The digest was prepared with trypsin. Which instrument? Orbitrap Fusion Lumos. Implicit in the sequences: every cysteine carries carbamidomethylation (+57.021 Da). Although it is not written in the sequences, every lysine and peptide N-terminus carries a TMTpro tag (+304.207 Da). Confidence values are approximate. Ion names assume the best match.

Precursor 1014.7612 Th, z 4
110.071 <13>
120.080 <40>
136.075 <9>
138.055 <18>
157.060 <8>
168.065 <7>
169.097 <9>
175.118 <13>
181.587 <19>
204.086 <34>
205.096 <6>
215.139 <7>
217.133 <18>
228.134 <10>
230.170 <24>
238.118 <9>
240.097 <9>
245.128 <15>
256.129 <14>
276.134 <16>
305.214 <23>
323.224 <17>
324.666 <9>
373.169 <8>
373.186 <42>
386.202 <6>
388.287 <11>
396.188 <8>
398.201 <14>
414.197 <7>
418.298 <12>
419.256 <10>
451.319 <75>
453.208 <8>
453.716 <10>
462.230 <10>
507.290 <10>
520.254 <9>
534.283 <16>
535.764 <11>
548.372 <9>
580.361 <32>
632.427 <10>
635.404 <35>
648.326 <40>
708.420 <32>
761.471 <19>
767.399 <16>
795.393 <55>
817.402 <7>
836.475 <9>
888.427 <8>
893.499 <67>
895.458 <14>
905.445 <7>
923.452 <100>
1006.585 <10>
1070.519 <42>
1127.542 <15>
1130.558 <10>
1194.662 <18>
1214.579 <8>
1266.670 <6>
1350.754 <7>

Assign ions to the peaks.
{"b5": 923.452, "y1": 451.319, "y5": 893.499, "b4": 795.393, "b6": 1070.519, "internal PFQ": 373.186, "b3": 648.326, "F immonium": 120.080, "y2": 580.361, "y3": 708.420, "tag ion": 305.214, "y8": 1194.662, "internal PF-CO": 217.133, "a4": 767.399, "internal FQ": 276.134, "b2": 534.283, "internal PF": 245.128, "b7": 1127.542, "internal PAS": 256.129, "a5": 895.458, "b1": 419.256, "y6": 1006.585, "internal PAS-H2O": 238.118, "internal PA": 169.097, "y4": 836.475, "internal PFQF": 520.254, "b8": 1214.579, "internal PASSA": 414.197, "y10": 1350.754, "b5-H2O": 905.445, "internal LT": 215.139, "internal FG": 205.096, "internal GLTN": 386.202}

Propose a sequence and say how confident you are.
NDNFQFGSSSGLTNPASSAPFQFGVSTLGQQEK 99%

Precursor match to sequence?
The theoretical value, m/z 1014.7612, yields a relative error of 0.0 ppm.

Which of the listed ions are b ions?
b1, b2, b3, b4, b5, b6, b7 and b8.